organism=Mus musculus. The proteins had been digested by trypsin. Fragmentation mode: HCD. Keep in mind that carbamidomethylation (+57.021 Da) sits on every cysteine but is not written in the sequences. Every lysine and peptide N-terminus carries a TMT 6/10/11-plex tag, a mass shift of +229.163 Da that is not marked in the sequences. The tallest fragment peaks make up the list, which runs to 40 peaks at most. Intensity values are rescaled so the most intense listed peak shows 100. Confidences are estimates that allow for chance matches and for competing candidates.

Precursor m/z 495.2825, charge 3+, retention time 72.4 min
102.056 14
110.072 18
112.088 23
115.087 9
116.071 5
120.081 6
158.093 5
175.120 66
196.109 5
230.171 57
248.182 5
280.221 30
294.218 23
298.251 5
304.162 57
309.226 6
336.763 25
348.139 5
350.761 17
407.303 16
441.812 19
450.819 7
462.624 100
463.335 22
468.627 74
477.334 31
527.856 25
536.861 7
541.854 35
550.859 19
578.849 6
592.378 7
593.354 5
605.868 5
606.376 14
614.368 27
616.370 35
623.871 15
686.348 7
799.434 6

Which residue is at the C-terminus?
That is arginine (R).

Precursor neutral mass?
1482.826 Da [(m/z − 1.00728) × 3].

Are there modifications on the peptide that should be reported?
Yes. Modification(s): phosphorylation on S4.

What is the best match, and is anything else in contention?
- KLLS[Phospho]AEER [very high, 99%]

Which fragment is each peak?
175.120 [y_1 +R], 304.162 [y_2 +E], 294.218 [b_1++ +K], 350.761 [b_2++ +L], 407.303 [b_3++ +L], 158.093 [y_1-NH3], 686.348 [y_6-H3PO4], 799.434 [y_7-H3PO4], 441.812 [b_4-H3PO4++], 477.334 [b_5-H3PO4++], 541.854 [b_6-H3PO4++], 606.376 [b_7-H3PO4++], 462.624 [precursor-H3PO4+++], 102.056 [imm. E], 112.088 [imm. R-NH3], 230.171 [intact tag]

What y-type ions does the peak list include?
y1 and y2.